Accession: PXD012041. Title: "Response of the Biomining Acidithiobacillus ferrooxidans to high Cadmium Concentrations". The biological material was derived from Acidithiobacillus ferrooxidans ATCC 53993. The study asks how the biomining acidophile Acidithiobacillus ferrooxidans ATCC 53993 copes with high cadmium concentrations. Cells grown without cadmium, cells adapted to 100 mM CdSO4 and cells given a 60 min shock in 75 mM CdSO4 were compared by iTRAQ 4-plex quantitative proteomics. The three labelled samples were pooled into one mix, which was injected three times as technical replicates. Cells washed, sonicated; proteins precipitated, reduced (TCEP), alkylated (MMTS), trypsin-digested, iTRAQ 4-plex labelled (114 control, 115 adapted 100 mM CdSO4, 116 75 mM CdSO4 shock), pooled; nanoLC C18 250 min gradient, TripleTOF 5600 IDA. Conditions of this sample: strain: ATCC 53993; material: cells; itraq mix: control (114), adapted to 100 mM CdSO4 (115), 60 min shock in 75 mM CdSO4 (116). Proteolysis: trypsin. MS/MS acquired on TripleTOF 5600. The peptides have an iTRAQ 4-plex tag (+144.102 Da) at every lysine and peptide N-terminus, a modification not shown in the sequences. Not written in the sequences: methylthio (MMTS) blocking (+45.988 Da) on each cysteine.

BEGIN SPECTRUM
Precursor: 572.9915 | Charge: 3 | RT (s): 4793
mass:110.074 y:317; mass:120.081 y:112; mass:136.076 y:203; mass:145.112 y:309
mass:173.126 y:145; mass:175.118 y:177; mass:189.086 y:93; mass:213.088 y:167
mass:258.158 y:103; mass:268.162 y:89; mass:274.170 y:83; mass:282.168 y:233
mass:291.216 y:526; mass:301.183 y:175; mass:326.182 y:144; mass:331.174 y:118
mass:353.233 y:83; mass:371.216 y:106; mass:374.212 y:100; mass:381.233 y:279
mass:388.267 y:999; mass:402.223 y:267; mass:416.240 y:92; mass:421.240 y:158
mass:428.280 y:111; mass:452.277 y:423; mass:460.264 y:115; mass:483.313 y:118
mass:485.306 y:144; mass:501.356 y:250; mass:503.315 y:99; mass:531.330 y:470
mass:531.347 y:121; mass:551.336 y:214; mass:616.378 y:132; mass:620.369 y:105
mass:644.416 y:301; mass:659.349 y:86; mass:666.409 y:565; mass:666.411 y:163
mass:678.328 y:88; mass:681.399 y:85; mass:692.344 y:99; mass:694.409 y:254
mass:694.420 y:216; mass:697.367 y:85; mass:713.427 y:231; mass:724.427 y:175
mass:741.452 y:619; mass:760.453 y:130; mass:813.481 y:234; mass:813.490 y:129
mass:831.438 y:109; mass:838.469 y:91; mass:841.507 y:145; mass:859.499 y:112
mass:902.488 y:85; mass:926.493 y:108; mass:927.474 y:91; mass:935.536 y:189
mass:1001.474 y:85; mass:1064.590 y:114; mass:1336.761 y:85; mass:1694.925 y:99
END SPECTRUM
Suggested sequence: KNYFYPDLPK [0.99]
PTMs: only the fixed ones
Molecular formula: C75[13C]9H125N16[15N]3O19
Calculated monoisotopic mass: 1715.9612 Da
Explained intensity: 26%
Backbone bonds with an ion: 8 of 9
From protein: Aspartyl/glutamyl-tRNA(Asn/Gln) amidotransferase subunit B (gatB, A0A2W1KDT3)
Residues: 79-88
Organism: Acidithiobacillus ferrooxidans
Observed mass: 1715.953 Da
Interpreted peaks: 120.081 -> imm. F; 136.076 -> imm. Y; 291.216 -> y1; 388.267 -> y2; 421.240 -> b4(2+); 501.356 -> y3; 531.347 -> b2; 616.378 -> y4; 666.411 -> a3; 694.409 -> b3; 713.427 -> y5